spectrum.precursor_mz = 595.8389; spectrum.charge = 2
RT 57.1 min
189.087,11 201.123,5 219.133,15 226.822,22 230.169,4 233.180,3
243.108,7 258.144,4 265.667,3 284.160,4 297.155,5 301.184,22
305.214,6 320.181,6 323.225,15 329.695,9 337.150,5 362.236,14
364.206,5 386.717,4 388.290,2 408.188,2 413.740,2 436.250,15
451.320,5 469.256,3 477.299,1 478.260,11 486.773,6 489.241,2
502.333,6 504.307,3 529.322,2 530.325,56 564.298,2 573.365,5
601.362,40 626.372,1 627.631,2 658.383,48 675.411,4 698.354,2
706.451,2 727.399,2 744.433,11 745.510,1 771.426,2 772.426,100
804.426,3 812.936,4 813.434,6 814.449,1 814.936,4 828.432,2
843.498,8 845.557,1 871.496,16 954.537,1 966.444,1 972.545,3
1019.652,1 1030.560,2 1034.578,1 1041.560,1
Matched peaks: 219.133 (y2); 320.181 (y3); 362.236 (b1); 530.325 (b3); 601.362 (b4); 658.383 (b5); 772.426 (b6); 871.496 (b7); 972.545 (b8); 201.123 (y2-H2O); 954.537 (b8-H2O); 1041.560 (b9-H2O); 502.333 (a3); 573.365 (a4); 744.433 (a6); 843.498 (a7); 189.087 (int. TS); 243.108 (int. AGN); 297.155 (int. PAAG); 305.214 (cleaved tag)
Proposed peptide: (+304.21)-GPAAGNVTSL
Conf.: firm
Modifications: a TMTpro tag on the N-terminus | Theoretical neutral mass: 1189.6627 Da | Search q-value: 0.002

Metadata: Digestion was done with trypsin. Instrument for these spectra: Orbitrap Fusion Lumos.